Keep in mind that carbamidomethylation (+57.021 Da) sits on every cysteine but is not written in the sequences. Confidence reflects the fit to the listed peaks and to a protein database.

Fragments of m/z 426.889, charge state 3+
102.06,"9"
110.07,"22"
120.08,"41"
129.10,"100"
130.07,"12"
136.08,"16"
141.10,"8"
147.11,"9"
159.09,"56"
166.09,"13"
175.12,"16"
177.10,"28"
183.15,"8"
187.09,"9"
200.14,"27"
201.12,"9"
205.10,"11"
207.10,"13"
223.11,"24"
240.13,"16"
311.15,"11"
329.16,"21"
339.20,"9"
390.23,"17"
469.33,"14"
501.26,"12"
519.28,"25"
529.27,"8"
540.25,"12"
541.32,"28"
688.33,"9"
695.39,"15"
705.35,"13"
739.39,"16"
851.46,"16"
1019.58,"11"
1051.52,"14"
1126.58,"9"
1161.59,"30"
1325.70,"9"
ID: NIKSMWEKGSV (0.99)
Formula: C56H91N15O17S
Monoisotopic mass: 1277.6438 Da
Share of listed intensity explained: 26%
Bonds covered: 4 of 10
From protein: Caldesmon 1 (Cald1, E9QA15)
Residues whose order the peaks leave open: N1-I2, K3-M5, K8-V11
Identified fragments: 102.06 is imm(E); 159.09 is imm(W); 200.14 is a2; 339.20 is b3-NH3; 390.23 is y4; 501.26 is y5-H2O; 519.28 is y5; 688.33 is y6-NH3; 705.35 is y6; 1051.52 is y9

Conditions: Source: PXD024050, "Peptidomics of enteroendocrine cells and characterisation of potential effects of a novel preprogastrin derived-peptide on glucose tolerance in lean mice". Biological source: Mus musculus. These are peptides measured without any protease digest. Measured on Q Exactive.